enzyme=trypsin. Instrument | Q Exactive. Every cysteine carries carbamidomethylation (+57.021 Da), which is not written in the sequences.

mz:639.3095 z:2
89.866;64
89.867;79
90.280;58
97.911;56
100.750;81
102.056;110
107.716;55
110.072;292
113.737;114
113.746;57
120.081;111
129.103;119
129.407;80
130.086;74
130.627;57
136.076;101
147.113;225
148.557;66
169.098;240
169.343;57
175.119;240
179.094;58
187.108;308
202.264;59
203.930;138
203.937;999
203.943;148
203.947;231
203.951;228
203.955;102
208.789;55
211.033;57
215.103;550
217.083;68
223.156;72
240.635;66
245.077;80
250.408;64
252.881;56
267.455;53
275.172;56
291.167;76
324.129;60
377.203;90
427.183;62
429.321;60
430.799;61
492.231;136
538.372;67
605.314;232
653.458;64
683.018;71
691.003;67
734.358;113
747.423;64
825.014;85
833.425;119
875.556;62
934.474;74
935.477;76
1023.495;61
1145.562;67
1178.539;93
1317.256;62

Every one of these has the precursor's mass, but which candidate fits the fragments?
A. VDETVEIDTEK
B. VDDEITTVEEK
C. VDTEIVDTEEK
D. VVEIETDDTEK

A, sequence VDETVEIDTEK. Matched b and y ions: 9 for A, 4 for B, 4 for C and 4 for D.

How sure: near certain
Annotation: 102.056 immonium E; 129.103 y1-H2O; 130.086 y1-NH3; 147.113 y1; 187.108 a2; 215.103 b2; 377.203 y3; 427.183 b4-H2O; 492.231 y4; 605.314 y5; 734.358 y6; 833.425 y7; 934.474 y8; 935.477 y8 isotope; 1178.539 y10